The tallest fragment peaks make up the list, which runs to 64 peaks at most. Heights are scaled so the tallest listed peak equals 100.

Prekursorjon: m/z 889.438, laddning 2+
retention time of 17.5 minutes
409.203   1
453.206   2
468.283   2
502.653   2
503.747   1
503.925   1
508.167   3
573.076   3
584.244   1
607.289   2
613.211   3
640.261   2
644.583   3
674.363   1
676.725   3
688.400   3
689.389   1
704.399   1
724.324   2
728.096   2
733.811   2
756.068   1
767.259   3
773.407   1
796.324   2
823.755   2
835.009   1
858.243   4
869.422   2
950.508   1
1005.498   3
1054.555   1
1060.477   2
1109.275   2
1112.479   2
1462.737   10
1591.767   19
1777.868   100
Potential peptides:
1) SLKEPIRDDAEAHEPA (prob. 0.90)
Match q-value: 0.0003; Organism: Caulobacter vibrioides; Order not fixed by the main ion series: S1-D9, A10-A12, P15-A16
Fragment ions: [(453.206, "y4"), (724.324, "y7"), (1054.555, "b9"), (1462.737, "b13"), (1591.767, "b14"), (1777.868, "p")]

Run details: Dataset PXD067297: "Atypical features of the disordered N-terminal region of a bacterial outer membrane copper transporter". Origin (species): Caulobacter vibrioides NA1000. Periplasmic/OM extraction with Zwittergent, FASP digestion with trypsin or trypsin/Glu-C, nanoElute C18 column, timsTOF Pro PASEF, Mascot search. The sample was digested using trypsin. Acquired on timsTOF Pro.